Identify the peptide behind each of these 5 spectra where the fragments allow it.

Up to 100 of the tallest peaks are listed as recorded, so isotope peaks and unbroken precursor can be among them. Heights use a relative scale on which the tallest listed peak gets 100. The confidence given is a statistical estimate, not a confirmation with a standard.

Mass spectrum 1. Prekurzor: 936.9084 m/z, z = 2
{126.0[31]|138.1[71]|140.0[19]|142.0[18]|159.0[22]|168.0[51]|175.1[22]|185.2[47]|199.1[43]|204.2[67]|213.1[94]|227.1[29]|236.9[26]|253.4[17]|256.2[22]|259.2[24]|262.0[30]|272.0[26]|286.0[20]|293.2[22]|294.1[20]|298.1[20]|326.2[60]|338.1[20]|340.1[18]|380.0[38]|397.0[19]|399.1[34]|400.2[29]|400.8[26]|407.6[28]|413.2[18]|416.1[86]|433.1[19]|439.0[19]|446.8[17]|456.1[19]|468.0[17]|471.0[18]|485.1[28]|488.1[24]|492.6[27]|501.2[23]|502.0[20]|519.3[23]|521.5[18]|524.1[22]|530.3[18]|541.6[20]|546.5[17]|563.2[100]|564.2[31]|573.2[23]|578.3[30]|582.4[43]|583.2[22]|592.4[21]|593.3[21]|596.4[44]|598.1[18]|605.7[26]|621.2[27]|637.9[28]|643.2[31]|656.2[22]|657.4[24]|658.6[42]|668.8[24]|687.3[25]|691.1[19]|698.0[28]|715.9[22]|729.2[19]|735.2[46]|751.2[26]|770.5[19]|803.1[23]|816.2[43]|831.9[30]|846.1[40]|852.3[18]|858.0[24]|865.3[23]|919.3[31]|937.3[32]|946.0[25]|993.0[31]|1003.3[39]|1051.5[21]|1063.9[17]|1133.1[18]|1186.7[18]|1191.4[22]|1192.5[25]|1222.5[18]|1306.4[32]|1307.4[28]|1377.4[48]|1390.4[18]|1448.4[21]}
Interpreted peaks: no assignments
Top hit: unidentified

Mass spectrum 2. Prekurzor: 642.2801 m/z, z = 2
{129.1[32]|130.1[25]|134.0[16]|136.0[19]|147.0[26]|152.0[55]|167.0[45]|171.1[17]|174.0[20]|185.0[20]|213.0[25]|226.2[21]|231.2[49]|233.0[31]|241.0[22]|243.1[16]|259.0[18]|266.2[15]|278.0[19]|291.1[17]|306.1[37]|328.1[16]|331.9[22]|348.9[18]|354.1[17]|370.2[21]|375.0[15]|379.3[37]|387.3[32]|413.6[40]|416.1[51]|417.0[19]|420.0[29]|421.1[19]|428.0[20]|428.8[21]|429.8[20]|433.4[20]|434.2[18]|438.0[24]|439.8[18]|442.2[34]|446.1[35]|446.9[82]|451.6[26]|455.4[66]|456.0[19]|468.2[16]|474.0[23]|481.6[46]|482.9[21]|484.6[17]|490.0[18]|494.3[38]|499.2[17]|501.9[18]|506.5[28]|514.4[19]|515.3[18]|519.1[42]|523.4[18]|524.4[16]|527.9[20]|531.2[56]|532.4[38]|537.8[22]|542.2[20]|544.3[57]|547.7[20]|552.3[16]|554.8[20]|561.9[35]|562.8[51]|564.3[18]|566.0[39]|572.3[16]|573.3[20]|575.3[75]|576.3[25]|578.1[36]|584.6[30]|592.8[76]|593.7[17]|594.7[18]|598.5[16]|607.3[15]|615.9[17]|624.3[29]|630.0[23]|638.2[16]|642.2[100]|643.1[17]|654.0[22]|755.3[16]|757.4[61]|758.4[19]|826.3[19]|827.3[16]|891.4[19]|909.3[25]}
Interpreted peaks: 147.0 = y1 | 416.1 = y3 | 531.2 = y4 | 757.4 = y6 | 379.3 = y6^2 | 259.0 = b2 | 624.3 = b5 | 826.3 = y7-H3PO4 | 241.0 = b2-H2O | 231.2 = a2 | 331.9 = a3 | 417.0 = y3 isotope | 758.4 = y6 isotope
Top hit: EETS[+79.9663]PEDLRK, probability 0.98
PTMs: phosphorylation on S4
Theoretical neutral mass: 1282.5442 Da
Precursor error: +1.1 ppm
Matched intensity: 15%

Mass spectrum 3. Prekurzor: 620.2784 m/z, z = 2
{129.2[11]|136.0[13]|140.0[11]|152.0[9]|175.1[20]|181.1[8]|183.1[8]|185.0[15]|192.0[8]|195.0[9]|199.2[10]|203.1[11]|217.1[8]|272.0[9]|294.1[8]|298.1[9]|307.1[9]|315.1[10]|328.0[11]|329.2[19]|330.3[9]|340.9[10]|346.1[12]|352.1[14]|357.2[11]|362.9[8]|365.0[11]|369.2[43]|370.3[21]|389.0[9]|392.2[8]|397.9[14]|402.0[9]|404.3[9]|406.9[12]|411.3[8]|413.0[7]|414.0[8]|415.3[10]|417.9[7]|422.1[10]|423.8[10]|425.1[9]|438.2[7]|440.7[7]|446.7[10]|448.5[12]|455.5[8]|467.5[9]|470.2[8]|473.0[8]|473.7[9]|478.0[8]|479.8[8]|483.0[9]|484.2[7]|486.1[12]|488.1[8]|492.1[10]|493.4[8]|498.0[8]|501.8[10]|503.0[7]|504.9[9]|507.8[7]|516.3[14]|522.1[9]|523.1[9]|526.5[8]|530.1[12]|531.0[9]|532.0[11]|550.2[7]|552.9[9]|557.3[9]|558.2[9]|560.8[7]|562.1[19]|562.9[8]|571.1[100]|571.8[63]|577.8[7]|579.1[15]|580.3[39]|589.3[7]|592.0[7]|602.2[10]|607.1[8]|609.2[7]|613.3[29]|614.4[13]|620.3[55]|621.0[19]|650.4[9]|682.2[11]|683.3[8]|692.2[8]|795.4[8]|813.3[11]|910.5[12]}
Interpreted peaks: no assignments
Top hit: unidentified

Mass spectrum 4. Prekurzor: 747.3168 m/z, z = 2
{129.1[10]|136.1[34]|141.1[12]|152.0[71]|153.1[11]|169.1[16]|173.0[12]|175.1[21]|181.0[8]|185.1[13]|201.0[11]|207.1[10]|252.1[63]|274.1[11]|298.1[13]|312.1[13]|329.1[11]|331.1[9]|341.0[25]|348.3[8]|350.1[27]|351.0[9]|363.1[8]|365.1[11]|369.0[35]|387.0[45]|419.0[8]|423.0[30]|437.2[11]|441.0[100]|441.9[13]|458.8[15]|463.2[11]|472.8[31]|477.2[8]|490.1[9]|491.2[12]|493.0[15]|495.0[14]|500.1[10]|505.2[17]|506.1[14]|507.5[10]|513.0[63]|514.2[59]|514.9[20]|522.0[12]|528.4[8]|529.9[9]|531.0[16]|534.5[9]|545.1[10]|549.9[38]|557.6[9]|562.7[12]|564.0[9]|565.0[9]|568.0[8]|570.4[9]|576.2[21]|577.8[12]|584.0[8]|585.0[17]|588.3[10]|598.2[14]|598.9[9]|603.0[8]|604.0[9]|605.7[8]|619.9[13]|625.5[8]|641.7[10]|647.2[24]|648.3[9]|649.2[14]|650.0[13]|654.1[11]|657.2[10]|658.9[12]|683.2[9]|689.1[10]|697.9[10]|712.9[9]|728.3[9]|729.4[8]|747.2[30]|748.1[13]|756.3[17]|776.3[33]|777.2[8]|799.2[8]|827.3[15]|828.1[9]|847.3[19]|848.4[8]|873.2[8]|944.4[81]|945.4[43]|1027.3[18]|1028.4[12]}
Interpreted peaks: 175.1 = y1 | 505.2 = y4 | 576.2 = y5 | 776.3 = y7 | 944.4 = y9 | 472.8 = y9^2 | 201.0 = b2 | 298.1 = b3 | 369.0 = b4 | 1027.3 = y10-H3PO4 | 549.9 = y11-H3PO4^2 | 173.0 = a2 | 647.2 = y6 or b6 | 847.3 = y8 or b8 | 777.2 = y7 isotope | 945.4 = y9 isotope | 1028.4 = y10-H3PO4 isotope
Top hit: AEPAT[+79.9663]PAEAAQSDR, probability 0.99
PTMs: phosphorylation on T5
Theoretical neutral mass: 1492.6195 Da
Precursor error: -0.3 ppm
Matched intensity: 25%

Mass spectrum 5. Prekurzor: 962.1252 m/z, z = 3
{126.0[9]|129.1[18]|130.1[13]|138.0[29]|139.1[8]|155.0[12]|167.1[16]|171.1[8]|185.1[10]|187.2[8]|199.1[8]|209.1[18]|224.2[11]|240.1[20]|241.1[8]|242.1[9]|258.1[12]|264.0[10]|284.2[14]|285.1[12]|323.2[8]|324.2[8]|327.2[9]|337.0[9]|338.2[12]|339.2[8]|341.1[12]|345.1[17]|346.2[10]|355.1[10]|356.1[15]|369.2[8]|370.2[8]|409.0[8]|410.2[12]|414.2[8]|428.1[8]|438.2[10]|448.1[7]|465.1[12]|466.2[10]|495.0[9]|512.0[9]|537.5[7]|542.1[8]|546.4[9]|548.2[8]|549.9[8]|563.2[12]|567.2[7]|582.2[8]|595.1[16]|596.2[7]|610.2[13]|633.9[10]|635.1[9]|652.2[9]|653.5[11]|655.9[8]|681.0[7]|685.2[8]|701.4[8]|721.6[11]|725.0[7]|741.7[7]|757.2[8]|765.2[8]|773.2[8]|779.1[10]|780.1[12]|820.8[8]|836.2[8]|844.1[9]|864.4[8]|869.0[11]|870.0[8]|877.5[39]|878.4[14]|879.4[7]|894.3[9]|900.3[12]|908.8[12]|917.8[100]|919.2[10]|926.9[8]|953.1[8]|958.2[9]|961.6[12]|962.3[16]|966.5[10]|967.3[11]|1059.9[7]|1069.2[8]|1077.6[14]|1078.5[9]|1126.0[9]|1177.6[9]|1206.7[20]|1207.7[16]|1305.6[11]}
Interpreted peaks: 345.1 = y3 | 512.0 = y4 | 917.8 = y17^2 | 966.5 = y18^2 | 1059.9 = y20^2 | 356.1 = b3 | 414.2 = y4-H3PO4 | 877.5 = y8-H3PO4 | 1077.6 = y10-H3PO4 | 1206.7 = y11-H3PO4 | 1305.6 = y12-H3PO4 | 209.1 = b2-H2O | 338.2 = b3-H2O | 595.1 = b5-H2O | 652.2 = b6-H2O | 836.2 = b8-H2O | 199.1 = a2 | 1078.5 = y10-H3PO4 isotope | 1207.7 = y11-H3PO4 isotope
Top hit: EPEQEGPSVPGEGSTVESLPRPLS[+79.9663]PTK, probability 0.98
PTMs: phosphorylation on S24
Theoretical neutral mass: 2883.3539 Da
Precursor error: -0.0 ppm
Matched intensity: 30%

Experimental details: The sample under study is from Mus musculus. The instrument in this experiment was Orbitrap Fusion Lumos. Low-resolution MS/MS; allow 0.5 m/z on fragment masses.